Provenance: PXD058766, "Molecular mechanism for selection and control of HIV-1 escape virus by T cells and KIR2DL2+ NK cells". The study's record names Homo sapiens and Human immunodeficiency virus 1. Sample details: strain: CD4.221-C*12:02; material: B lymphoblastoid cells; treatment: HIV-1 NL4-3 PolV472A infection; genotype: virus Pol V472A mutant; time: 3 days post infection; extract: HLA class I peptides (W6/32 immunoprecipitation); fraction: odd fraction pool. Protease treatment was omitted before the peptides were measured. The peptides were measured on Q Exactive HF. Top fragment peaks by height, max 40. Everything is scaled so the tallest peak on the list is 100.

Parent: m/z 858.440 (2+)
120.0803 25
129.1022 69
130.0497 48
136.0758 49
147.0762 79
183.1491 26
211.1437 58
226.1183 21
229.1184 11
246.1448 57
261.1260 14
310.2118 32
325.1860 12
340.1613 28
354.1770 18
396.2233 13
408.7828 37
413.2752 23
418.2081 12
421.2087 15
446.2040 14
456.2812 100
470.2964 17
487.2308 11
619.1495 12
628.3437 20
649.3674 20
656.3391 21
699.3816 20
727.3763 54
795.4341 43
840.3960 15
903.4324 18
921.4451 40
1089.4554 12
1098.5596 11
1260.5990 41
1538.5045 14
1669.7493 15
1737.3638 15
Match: VAYSPQQFPNQPLVQ [good, 90%]
Modified residues: none; Formula: C79H118N20O23; Monoisotopic mass: 1714.8679 Da; Intensity explained: 64%; Cleavages seen: 5 of 14; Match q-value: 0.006; From protein: Ataxin-2 (ATXN2, Q99700); Taxon: Homo sapiens; Order not fixed by the main ion series: V1-S4, P5-F8, P9-Q11, P12-L13
Annotated peaks: y1 (147.0762) | y2 (246.1448) | y4 (456.2812) | y7 (795.4341) | b4 (421.2087) | b8 (921.4451) | b11 (1260.5990) | y1-NH3 (130.0497) | y2-NH3 (229.1184) | b8-H2O (903.4324) | int(PL-CO) (183.1491) | int(PL) (211.1437) | int(PQ) (226.1183) | int(PLV) (310.2118) | int(PNQ) (340.1613) | int(PQQ) (354.1770) | int(QFPN) (487.2308) | int(PNQPLV) (649.3674) | immonium F (120.0803) | immonium Y (136.0758)